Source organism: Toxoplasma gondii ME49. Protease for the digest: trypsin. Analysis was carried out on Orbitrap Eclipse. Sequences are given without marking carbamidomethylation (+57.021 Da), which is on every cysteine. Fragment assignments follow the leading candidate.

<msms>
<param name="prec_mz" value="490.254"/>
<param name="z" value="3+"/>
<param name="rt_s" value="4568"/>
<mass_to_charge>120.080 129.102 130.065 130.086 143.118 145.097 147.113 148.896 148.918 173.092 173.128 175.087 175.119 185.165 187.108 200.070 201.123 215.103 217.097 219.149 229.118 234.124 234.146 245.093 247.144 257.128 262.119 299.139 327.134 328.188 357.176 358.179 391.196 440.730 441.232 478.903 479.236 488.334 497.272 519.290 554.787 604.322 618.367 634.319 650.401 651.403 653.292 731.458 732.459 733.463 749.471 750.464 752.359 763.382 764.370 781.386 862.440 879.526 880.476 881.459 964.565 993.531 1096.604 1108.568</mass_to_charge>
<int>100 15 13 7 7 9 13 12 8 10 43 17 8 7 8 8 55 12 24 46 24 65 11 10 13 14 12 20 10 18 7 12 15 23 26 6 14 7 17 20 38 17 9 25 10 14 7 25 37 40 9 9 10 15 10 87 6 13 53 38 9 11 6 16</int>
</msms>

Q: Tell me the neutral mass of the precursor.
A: The neutral mass is 1467.740 Da, from (m/z − 1.00728) × 3.

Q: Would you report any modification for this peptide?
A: None to report.

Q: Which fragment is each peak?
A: 120.080 immonium F, 781.386 y6, 234.124 a2, 201.123 int DI-CO, 219.149 int FV-CO, 554.787 y9++, 634.319 y5, 229.118 int DI, 440.730 y7++, 519.290 y4, 328.188 int VDI, 604.322 y10++, 497.272 y8++, 1108.568 y9, 391.196 y6++, 763.382 y6-H2O, 129.102 y1-H2O, 247.144 int FV, 147.113 y1, 215.103 int VD, 262.119 b2, 234.146 y2, 993.531 y8, 173.092 y3-H2O++, 245.093 b2-NH3, 187.108 int VD-CO, 130.086 y1-NH3, 862.440 y7-H2O

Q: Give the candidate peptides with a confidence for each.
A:
#1 NFVDIVFDRESK [99%]

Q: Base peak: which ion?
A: The peak at m/z 120.080 is assigned to immonium F, which represents the immonium ion of phenylalanine.

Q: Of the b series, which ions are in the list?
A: b2.